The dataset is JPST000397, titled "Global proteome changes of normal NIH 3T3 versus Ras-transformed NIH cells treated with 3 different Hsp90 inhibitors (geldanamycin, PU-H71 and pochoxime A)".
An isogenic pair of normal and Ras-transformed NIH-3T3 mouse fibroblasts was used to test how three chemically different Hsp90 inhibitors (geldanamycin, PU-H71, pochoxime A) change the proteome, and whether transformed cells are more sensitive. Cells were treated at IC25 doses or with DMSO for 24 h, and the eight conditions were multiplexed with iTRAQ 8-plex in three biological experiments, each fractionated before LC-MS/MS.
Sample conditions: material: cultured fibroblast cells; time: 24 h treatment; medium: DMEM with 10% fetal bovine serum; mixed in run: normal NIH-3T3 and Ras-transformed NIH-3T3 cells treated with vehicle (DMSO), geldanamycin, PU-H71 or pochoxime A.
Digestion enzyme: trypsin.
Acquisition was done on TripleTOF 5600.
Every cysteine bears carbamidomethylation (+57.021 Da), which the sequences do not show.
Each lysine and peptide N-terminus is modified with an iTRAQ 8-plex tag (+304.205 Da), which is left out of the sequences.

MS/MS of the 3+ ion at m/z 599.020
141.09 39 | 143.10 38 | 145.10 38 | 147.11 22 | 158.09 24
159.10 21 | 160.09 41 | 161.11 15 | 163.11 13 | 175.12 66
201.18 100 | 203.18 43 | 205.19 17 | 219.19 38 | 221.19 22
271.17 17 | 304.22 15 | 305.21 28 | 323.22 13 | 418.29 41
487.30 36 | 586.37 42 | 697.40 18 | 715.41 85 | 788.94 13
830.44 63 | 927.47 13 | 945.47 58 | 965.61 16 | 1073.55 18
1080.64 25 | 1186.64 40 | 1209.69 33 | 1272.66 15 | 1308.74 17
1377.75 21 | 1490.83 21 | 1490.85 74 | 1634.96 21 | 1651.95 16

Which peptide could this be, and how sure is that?
LKDDEVAQLR
Reliability: 0.99
Close rivals: nothing close

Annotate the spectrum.
158.09 [y1-NH3], 175.12 [y1], 271.17 [y2-NH3], 305.21 [intact tag], 418.29 [b1], 487.30 [y4], 586.37 [y5], 697.40 [y6-H2O], 715.41 [y6], 830.44 [y7], 927.47 [y8-H2O], 945.47 [y8], 965.61 [b3], 1080.64 [b4], 1209.69 [b5], 1308.74 [b6], 1377.75 [y9], 1490.83 [b8-NH3]

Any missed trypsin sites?
Missed after K2; count 1.

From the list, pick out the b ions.
b1, b3, b4, b5 and b6.

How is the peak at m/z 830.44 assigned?
m/z 830.44 = y7; the last 7 residues (DEVAQLR), charge 1+.